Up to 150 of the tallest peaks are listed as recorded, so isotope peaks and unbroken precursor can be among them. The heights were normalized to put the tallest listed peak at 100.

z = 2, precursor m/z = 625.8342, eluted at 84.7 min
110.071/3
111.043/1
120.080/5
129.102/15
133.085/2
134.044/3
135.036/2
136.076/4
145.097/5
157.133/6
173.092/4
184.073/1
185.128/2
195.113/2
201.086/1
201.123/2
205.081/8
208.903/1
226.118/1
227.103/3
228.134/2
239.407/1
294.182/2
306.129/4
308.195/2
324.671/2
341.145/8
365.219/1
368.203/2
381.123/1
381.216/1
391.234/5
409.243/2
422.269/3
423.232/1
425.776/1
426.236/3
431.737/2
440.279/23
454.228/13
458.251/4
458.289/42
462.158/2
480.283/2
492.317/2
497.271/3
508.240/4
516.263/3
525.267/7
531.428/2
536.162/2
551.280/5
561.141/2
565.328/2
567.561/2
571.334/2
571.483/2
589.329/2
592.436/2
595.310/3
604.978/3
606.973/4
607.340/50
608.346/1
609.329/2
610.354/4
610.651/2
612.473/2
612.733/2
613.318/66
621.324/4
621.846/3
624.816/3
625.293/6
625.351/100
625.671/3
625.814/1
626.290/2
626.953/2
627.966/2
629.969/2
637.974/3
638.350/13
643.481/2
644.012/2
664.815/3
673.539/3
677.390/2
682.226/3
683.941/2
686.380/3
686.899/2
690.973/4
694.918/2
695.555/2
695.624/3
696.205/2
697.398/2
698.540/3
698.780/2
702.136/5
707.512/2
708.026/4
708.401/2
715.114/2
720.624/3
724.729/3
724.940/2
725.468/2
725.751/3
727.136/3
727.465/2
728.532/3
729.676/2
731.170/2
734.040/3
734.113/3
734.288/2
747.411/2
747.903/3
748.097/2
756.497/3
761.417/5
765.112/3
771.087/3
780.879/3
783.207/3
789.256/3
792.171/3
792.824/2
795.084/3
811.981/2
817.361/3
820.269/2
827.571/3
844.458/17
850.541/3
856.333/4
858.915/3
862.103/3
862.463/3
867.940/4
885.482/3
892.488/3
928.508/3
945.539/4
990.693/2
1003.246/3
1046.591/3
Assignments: y1 +D = 134.044, y2 +A = 205.081, y3 +T = 306.129, y5 +PL = 516.263, y6 +P = 613.318, b2 +AI = 185.128, b5 +PEN = 525.267, b6 +L = 638.350, b9 +PPL = 945.539, b10 +T = 1046.591, y6-H2O = 595.310, b5-NH3 = 508.240, b6-NH3 = 621.324, b9-NH3 = 928.508, a2 = 157.133, a5 = 497.271, a6 = 610.354, int LPP = 308.195, int PEN = 341.145, int PPLT = 409.243, int IPEN = 454.228, int PPLTA = 480.283, int PENLP = 551.280
Possible sequences:
  AIPENLPPLTAD, probability 0.99
PTMs: none | Elemental formula: C56H91N13O19 | Matched intensity: 24% | Bonds covered: 7 of 11 | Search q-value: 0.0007 | Protein match: Albumin (ALB, P02769) | Order taken from the database: A1-I2, P3-N5, P8-L9

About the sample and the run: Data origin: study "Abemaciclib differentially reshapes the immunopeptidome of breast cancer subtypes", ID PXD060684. Biological source: Homo sapiens. Sample conditions: strain: CAMA-1; material: cell line; health: breast adenocarcinoma (HR+); treatment: vehicle (DMSO). Digestion enzyme: none used. Which instrument? LTQ FT.